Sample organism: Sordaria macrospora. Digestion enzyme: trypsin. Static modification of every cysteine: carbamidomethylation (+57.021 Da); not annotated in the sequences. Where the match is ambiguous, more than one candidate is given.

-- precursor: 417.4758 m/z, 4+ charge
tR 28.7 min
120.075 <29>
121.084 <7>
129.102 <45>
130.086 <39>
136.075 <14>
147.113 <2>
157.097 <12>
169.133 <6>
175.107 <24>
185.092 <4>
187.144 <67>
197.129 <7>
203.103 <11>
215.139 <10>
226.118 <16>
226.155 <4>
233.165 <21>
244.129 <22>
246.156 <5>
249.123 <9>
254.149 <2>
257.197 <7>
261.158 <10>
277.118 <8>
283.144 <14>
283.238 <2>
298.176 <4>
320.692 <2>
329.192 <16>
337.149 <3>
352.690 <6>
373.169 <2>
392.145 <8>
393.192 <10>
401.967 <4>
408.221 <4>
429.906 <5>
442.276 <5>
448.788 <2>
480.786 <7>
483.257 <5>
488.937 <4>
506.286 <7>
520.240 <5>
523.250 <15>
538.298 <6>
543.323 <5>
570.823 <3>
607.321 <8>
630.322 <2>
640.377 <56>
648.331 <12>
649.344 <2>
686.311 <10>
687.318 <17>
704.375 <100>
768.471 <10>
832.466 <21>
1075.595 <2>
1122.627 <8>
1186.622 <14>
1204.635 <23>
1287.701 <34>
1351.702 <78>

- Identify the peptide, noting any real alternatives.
  1) TTIFEDKKPTLM(ox)AR: 99%

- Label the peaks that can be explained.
  175.107 a2, 185.092 b2-H2O, 203.103 b2, 246.156 y2, 298.176 b3-H2O, 320.692 y6-CH4SO++, 329.192 y3-CH4SO, 352.690 y6++, 373.169 int. EDK, 392.145 int. FED, 393.192 y3, 408.221 y7-NH3++, 442.276 y4-CH4SO, 448.788 y8-CH4SO++, 480.786 y8++, 488.937 y12+++, 520.240 int. FEDK, 538.298 y9++, 543.323 y5-CH4SO, 607.321 y5, 640.377 y6-CH4SO, 704.375 y6, 768.471 y7-CH4SO, 832.466 y7, 1075.595 y9, 1186.622 y10-H2O, 1204.635 y10, 1287.701 y11-CH4SO, 1351.702 y11

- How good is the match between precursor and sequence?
  Expected m/z 417.4763; deviation -1.1 ppm.

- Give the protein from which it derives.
  Peptidase M20 dimerisation domain-containing protein (SMACR_06937, A0A8S8ZS56), residues 351 to 364.

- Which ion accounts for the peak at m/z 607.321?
  Identity of m/z 607.321: y5 - the last 5 residues (TLMAR), charge 1+.

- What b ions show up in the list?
  b2.